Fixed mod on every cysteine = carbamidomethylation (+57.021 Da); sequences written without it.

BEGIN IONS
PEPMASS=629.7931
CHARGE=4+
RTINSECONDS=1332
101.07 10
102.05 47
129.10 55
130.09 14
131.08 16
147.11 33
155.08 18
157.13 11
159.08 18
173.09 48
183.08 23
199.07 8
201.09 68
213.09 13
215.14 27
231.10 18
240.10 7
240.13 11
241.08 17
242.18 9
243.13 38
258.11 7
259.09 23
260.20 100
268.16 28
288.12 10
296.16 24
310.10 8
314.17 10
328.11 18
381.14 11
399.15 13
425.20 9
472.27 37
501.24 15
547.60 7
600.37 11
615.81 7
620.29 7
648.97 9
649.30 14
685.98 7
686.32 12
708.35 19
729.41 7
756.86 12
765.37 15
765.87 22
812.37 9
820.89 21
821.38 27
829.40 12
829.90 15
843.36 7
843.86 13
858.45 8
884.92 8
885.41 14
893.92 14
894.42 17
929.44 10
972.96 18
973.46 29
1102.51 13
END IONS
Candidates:
#1 EAIEESAEQNGQKEDEEKPDLK | 99%
Formula: C103H166N28O45; Error: -5.1 ppm; Intensity explained: 81%; Bond coverage: 16 of 21
Annotated peaks: {"101.07": "Imm-Q", "102.05": "a1", "129.10": "y1-H2O", "130.09": "y1-NH3", "131.08": "int. SA-CO", "147.11": "y1", "159.08": "int. SA", "173.09": "a2", "183.08": "b2-H2O", "201.09": "b2", "213.09": "int. PD", "215.14": "int. IE-CO", "231.10": "int. EE-CO", "240.10": "int. EQ-H2O", "241.08": "int. EE-H2O", "242.18": "y2-H2O", "243.13": "int. IE", "258.11": "int. EQ", "259.09": "int. EE", "260.20": "y2", "288.12": "int. ESA", "296.16": "b3-H2O", "314.17": "b3", "425.20": "b4-H2O", "472.27": "y4", "600.37": "y5", "615.81": "y10++", "648.97": "y17+++", "649.30": "y17+++ M+1", "708.35": "y12++", "729.41": "y6", "756.86": "y13-NH3++", "765.37": "y13++", "820.89": "y14-NH3++", "821.38": "y14-NH3++ M+1", "829.40": "y14++", "829.90": "y14++ M+1", "858.45": "y7", "884.92": "y15-H2O++", "885.41": "y15-NH3++", "893.92": "y15++", "894.42": "y15++ M+1", "929.44": "y16++", "972.96": "y17++", "973.46": "y17++ M+1", "1102.51": "y9"}

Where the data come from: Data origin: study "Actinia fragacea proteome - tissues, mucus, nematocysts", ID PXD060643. In terms of species, the sample is from Actinia fragacea. Experimental condition: extract: SDT buffer protein extract, trypsin digest. Proteins were proteolysed with trypsin. Note that the data were acquired on Q Exactive HF with HCD fragmentation.